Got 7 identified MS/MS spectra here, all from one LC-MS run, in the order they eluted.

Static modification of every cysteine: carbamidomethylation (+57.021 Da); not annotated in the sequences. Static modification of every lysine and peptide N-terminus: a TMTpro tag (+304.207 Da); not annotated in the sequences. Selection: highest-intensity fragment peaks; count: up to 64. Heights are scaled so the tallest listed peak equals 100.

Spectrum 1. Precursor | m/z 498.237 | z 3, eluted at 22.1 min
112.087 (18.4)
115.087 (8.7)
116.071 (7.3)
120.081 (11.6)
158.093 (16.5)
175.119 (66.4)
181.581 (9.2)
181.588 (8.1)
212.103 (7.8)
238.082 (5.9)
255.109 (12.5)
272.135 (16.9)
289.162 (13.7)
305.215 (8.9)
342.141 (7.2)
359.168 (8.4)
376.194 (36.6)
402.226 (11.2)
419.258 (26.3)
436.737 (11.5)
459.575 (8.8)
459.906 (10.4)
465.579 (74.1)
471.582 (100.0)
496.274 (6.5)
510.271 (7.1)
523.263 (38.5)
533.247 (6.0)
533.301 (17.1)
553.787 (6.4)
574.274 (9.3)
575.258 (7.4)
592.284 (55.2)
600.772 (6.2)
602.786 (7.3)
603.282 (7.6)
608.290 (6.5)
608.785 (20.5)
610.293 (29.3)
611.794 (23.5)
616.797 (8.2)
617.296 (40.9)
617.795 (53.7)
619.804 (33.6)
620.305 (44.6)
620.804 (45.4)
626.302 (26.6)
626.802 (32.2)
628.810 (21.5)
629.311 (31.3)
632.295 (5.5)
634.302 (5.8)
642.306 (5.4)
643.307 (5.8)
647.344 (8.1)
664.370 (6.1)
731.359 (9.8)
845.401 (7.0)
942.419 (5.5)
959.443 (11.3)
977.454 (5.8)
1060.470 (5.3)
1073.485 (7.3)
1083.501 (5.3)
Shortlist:
1) NNNRS[+79.9663]FSNR (almost certain, 99%)
Fragment matches:
ion	m/z
prec-H3PO4+++	465.58
y1	175.12
y5-H3PO4	592.28
y4	523.26
y3	376.19
b1	419.26
Imm-R-NH3	112.09
b2	533.30
y2-NH3	272.14
y1-NH3	158.09
y2	289.16
Imm-F	120.08
b5-H3PO4++	436.74
b4++	402.23
whole tag	305.22
y3-NH3	359.17
b3	647.34
b6-H3PO4++	510.27
b7-H3PO4++	553.79

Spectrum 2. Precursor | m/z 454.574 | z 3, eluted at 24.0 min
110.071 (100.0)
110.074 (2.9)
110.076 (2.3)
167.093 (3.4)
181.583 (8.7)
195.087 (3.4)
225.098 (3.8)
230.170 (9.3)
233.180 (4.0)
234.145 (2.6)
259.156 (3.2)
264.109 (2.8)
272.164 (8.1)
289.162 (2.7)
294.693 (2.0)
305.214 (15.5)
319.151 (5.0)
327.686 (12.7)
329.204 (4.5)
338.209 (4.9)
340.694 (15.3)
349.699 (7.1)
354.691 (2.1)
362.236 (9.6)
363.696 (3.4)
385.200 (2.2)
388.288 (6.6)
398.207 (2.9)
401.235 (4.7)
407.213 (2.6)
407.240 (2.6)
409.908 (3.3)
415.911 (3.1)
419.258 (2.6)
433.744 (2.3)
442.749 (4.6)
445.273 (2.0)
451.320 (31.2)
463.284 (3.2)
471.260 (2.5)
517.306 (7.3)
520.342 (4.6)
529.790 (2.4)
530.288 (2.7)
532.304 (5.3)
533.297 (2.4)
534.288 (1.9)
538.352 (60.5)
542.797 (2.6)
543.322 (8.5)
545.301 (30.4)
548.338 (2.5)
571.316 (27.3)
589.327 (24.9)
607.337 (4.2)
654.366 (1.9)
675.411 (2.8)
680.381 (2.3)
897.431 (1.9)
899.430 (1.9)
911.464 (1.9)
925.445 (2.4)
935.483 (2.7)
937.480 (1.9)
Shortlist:
1) GTS[+79.9663]GHSK (almost certain, 99%)
Fragment matches:
ion	m/z
Imm-H	110.07
y2	538.35
y1	451.32
b4-H3PO4	589.33
whole tag	305.21
b1	362.24
b3-H3PO4	532.30
y3++	338.21
y5-H3PO4++	401.24
y2-H2O	520.34
y3-H2O++	329.20
internal HS	225.10
internal GH	195.09
internal GH-CO	167.09
b5-H3PO4++	363.70
b2	463.28
y3	675.41
b6-H3PO4++	407.21
b2-H2O	445.27
y5	899.43

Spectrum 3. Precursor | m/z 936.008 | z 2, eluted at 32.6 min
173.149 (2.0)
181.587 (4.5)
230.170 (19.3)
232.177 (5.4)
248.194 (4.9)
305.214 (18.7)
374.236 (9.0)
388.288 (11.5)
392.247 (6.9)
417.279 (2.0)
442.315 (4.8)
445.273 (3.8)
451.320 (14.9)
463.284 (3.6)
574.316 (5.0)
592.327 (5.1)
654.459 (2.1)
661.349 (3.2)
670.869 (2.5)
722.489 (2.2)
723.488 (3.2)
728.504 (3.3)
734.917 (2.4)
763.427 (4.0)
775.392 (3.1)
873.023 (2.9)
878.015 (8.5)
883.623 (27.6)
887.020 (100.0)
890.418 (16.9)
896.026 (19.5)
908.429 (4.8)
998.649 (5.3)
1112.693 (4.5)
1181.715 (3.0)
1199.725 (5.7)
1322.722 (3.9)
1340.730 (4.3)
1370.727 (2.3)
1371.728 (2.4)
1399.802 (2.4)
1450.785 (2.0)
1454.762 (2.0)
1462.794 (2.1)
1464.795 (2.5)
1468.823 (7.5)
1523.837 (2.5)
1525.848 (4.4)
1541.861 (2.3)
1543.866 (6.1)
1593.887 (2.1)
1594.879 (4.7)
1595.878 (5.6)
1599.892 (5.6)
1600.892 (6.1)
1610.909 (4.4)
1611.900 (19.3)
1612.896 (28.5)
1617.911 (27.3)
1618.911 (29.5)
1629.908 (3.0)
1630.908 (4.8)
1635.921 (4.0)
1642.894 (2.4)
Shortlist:
1) SAES[+79.9663]NDKK (highly likely, 85%)
2) S[+79.9663]AESNDKK (less likely, 10%)
Fragment matches for the leading candidate:
ion	m/z
prec-H3PO4++	887.02
y2	883.62
whole tag	305.21
b6-H3PO4	890.42
y1	451.32
b1	392.25
y3	998.65
b3	592.33
b3-H2O	574.32
y4	1112.69
b7-H3PO4	1322.72
b2-H2O	445.27
b2	463.28
b4-H3PO4	661.35
b5-H3PO4	775.39
y5-H3PO4	1181.72

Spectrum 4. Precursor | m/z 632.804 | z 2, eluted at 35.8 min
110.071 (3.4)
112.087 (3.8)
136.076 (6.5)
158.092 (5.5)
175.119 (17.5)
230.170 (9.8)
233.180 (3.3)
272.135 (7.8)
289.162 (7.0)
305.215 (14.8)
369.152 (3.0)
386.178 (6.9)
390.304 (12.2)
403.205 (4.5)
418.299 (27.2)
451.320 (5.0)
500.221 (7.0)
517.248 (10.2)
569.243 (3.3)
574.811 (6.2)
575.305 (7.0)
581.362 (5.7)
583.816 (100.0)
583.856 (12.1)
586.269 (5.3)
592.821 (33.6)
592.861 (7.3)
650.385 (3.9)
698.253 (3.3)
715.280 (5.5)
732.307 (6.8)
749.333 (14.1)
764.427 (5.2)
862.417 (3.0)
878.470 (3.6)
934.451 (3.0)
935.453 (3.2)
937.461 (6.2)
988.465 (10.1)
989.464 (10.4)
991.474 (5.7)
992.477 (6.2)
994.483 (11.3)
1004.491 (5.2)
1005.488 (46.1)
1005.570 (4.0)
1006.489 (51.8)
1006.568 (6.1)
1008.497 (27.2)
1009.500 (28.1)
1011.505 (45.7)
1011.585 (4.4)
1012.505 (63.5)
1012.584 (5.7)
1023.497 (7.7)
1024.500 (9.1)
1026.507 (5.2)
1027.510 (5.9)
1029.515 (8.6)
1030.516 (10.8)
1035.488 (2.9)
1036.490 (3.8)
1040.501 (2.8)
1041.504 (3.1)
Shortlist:
1) IYS[+79.9663]NNNR (almost certain, 99%)
Fragment matches:
ion	m/z
prec-H3PO4++	583.82
b1	418.30
y1	175.12
whole tag	305.22
y6-H3PO4	749.33
a1	390.30
y4	517.25
y2-NH3	272.14
y2	289.16
y4-NH3	500.22
y3-NH3	386.18
Imm-Y	136.08
b2	581.36
y1-NH3	158.09
y5-H3PO4	586.27
b4-H3PO4	764.43
y3	403.21
b3-H3PO4	650.39
Imm-R-NH3	112.09
b5-H3PO4	878.47

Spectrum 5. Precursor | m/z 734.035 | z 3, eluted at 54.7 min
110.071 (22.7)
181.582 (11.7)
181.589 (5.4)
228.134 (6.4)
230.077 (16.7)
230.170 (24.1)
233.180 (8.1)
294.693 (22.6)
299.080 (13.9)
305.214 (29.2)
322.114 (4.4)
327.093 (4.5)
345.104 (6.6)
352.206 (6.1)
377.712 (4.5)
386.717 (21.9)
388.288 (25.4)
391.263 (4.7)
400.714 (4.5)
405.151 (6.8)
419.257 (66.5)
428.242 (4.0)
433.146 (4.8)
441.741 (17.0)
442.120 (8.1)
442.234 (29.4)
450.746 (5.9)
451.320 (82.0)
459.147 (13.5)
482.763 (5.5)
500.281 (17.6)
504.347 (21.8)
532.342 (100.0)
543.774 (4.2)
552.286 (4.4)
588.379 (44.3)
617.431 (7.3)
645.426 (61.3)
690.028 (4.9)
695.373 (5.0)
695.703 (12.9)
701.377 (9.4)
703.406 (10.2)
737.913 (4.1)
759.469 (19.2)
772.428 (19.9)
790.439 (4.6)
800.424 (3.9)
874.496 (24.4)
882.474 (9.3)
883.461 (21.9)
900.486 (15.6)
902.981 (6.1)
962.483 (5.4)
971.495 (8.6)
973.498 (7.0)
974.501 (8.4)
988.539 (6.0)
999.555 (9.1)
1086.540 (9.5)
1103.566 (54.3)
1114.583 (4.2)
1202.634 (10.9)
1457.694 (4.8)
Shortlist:
1) NIINDNDVQS[+79.9663]DHK (almost certain, 99%)
Fragment matches:
ion	m/z
b2	532.34
y1	451.32
b1	419.26
b3	645.43
b7	1103.57
y2	588.38
whole tag	305.21
b5	874.50
Imm-H	110.07
y2++	294.69
y4-H3PO4++	386.72
a2	504.35
y4-H3PO4	772.43
b4	759.47
y6-H3PO4++	500.28
internal ND	230.08
y5-H3PO4	900.49
internal NDND	459.15
b8	1202.63
y3	703.41
b7-NH3	1086.54
prec-H3PO4+++	701.38
y6-H3PO4	999.56
a3	617.43
internal DND	345.10
internal IN	228.13
y3++	352.21
b6	988.54
y5-H3PO4++	450.75
y10-H3PO4	1457.69
a1	391.26
y7-H3PO4	1114.58

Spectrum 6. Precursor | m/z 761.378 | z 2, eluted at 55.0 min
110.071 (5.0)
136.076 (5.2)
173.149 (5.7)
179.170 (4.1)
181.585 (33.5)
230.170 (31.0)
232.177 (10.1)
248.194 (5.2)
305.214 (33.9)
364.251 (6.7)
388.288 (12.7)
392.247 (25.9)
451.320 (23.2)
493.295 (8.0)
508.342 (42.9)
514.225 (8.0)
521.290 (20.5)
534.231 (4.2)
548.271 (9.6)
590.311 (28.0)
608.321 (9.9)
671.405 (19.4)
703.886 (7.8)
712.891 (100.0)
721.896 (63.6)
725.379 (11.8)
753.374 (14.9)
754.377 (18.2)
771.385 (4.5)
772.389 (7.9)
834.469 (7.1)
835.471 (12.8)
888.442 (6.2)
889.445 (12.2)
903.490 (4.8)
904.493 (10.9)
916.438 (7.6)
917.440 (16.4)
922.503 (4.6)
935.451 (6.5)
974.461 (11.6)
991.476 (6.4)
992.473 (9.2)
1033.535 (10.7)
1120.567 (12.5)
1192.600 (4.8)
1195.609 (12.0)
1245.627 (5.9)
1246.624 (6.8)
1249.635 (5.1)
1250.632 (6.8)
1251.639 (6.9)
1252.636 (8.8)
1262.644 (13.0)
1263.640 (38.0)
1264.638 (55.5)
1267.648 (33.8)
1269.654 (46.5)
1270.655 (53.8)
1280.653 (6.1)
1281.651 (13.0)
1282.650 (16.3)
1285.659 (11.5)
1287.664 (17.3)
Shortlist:
1) SES[+79.9663]YYGK (almost certain, 99%)
Fragment matches:
ion	m/z
y2	508.34
whole tag	305.21
b3-H3PO4	590.31
b1	392.25
y1	451.32
b2	521.29
y3	671.41
b4-H3PO4	753.37
a2	493.30
b5-H3PO4	916.44
y4	834.47
a1	364.25
Imm-Y	136.08
y5-H3PO4	903.49

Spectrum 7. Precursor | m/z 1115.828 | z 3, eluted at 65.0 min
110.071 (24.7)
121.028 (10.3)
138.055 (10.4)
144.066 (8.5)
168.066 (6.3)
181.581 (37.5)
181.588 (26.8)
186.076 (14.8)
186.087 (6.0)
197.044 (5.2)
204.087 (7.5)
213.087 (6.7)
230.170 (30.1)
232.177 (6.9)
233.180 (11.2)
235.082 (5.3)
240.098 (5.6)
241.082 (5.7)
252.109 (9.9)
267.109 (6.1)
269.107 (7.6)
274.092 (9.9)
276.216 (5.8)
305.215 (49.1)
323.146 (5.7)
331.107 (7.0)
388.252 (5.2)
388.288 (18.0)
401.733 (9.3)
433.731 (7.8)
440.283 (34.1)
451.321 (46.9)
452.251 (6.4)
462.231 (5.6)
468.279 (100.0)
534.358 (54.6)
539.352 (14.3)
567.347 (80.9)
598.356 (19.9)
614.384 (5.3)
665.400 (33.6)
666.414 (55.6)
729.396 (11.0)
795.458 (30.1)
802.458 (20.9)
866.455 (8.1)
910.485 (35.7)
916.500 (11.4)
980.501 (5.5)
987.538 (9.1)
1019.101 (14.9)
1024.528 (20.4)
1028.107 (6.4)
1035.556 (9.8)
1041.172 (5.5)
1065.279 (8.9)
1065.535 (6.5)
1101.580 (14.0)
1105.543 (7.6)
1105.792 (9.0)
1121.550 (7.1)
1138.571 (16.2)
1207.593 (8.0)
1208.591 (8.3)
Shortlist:
1) YVVEDNNS[+79.9663]NM[+15.9949]EEEQVNANHMM[+15.9949]K (almost certain, 98%)
Fragment matches:
ion	m/z
b1	468.28
b2	567.35
b3	666.41
y2-CH4SO	534.36
whole tag	305.22
y1	451.32
b5	910.49
a1	440.28
y3-CH4SO	665.40
b4	795.46
Imm-H	110.07
y4-CH4SO	802.46
b6	1024.53
y2	598.36
b7	1138.57
a2	539.35
y7-CH4SO	1101.58
y5-CH4SO	916.50
y3	729.40
internal NH	252.11
y4-CH4SO++	401.73
y6-CH4SO	987.54
b8-H3PO4 13C	1208.59
y4	866.46
b8-H3PO4	1207.59
y4++	433.73
internal HM	269.11
b7-NH3	1121.55
internal NA	186.09
internal ANH	323.15
y5	980.50

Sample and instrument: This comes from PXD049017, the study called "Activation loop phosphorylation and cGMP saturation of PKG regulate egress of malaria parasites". The sample was sourced from Plasmodium falciparum 3D7. The study examines how stimulation loop phosphorylation (T695) and cGMP binding regulate the Plasmodium falciparum cGMP-dependent protein kinase PKG during egress. Schizonts from a PKG-GFP control line and rapamycin-treated T695A and T695E mutant lines were synchronised with compound 2, released for 15 minutes, and profiled by TMTpro 18-plex phosphoproteomics. All conditions are mixed in each run. Sample details: strain: 3D7; material: schizonts; treatment: compound 2 for 2 h then washout for 15 min; extract: phosphopeptides (SMOAC TiO2 and Fe-NTA), high pH reversed-phase fraction; tmt mix: PKG-GFP control, pkg T695A and pkg T695E lines (rapamycin treated), 3 biological x 2 technical replicates; fraction: 4. The proteins had been digested by trypsin. Acquired on Orbitrap Eclipse with HCD.